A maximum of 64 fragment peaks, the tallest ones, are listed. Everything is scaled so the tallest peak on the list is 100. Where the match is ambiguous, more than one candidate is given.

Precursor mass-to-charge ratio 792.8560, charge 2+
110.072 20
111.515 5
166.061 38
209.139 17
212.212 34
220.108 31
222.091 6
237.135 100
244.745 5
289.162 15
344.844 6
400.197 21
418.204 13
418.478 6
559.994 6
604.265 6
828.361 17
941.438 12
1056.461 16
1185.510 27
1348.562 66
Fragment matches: y2 289.16, y3 418.20, y5 604.27, y7 828.36, y8 941.44, y9 1056.46, y10 1185.51, y11 1348.56, b2 237.14, b3 400.20, a2 209.14, Imm-H 110.07
Call: VHYEDISHADENR
Match probability: 99%
Modified residues: none
Chemical formula: C66H97N21O25
Monoisotopic mass: 1583.6964 Da
Matched intensity: 70%
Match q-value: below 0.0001
From protein: Surfactin synthase subunit 2 (srfAB, Q04747)
Position in protein: 87-99

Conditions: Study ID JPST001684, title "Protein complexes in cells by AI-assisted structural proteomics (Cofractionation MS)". Sampled organism(s): Bacillus subtilis subsp. subtilis str. 168. Recorded for this sample: strain: 168. The protein sample was treated with trypsin for digestion. For these measurements the instrument was Q Exactive.